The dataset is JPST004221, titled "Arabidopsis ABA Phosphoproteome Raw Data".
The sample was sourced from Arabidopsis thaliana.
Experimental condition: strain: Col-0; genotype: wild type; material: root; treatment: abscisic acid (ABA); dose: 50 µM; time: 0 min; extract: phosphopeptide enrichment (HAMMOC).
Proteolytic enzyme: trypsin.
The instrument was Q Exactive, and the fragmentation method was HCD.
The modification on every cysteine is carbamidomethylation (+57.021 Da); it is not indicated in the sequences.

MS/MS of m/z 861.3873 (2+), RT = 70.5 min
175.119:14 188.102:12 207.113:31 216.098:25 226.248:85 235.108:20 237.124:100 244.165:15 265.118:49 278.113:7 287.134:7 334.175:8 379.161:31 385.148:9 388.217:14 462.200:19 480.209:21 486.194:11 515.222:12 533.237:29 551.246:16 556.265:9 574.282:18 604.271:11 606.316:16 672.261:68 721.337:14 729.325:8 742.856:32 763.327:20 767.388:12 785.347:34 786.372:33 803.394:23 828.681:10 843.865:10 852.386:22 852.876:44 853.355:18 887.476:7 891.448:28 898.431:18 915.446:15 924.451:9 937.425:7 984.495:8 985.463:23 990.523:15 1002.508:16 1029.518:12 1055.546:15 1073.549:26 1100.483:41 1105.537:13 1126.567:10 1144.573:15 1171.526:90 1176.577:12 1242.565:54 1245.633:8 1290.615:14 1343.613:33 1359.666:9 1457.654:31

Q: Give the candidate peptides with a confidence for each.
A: TYNTAADSLLGETS[Phospho]AK
Match confidence: strong
Alternatives: none close

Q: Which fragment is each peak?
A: int. NT-28 at 188.102 | int. NT at 216.098 | a_2 at 237.124 | b_2 at 265.118 | int. YN at 278.113 | int. NTA at 287.134 | b_3 at 379.161 | y_3 at 385.148 | y_4-98 at 388.217 | b_4-18 at 462.200 | b_4 at 480.209 | y_4 at 486.194 | b_5-18 at 533.237 | b_5 at 551.246 | y_6-98 at 574.282 | b_6-18 at 604.271 | y_6 at 672.261 | y_14^2 at 729.325 | y_7 at 785.347 | parent-18^2 at 852.386 | parent-17^2 at 852.876 | y_9-98 at 887.476 | y_8 at 898.431 | b_9 at 937.425 | y_9 at 985.463 | y_10-98 at 1002.508 | y_11-98 at 1073.549 | y_10 at 1100.483 | y_12-98 at 1144.573 | y_11 at 1171.526 | y_12 at 1242.565 | y_13-98 at 1245.633 | y_13 at 1343.613 | y_14-98 at 1359.666 | y_14 at 1457.654

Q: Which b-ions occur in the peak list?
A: b2, b3, b4, b5 and b9.

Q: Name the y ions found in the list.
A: y3, y4, y6, y7, y8, y9, y10, y11, y12, y13 and y14.

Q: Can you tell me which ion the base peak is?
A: m/z: 237.124 | Ion: a_2 | Description: the first 2 residues (TY), charge 1+, minus CO